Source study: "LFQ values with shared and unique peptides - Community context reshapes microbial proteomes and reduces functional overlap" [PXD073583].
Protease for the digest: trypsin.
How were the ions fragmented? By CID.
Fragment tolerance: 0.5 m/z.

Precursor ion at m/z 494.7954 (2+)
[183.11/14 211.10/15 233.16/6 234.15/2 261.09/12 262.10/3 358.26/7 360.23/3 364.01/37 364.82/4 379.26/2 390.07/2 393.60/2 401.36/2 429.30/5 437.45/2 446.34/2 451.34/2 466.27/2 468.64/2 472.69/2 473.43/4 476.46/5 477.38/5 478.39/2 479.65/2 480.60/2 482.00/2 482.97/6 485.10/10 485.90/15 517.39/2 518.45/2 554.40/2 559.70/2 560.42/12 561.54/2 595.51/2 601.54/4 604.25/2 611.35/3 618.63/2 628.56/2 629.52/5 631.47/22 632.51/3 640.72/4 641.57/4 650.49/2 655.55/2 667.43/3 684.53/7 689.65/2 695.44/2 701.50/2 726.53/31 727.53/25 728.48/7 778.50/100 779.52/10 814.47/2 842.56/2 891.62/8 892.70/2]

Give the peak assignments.
261.09 y2 | 360.23 y3 | 473.43 y4 | 560.42 y5 | 631.47 y6 | 778.50 y7 | 891.62 y8 | 446.34 y8^2 | 211.10 b2 | 358.26 b3 | 429.30 b4 | 629.52 b6 | 728.48 b7 | 842.56 b8 | 611.35 b6-H2O | 183.11 a2 | 485.90 parent-H2O^2 | 561.54 y5 isotope | 632.51 y6 isotope | 779.52 y7 isotope | 892.70 y8 isotope

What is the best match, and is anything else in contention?
PLFASLVNK (prob. 99%)

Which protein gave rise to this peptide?
Leucyl aminopeptidase (Aminopeptidase T) (SAMN02745229_00281, A0A1M5QEV9, Butyrivibrio fibrisolvens), residues 354 to 362.

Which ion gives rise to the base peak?
The ion y7 gives the peak at m/z 778.50; it corresponds to the last 7 residues (FASLVNK), charge 1+.

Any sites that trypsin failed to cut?
None present.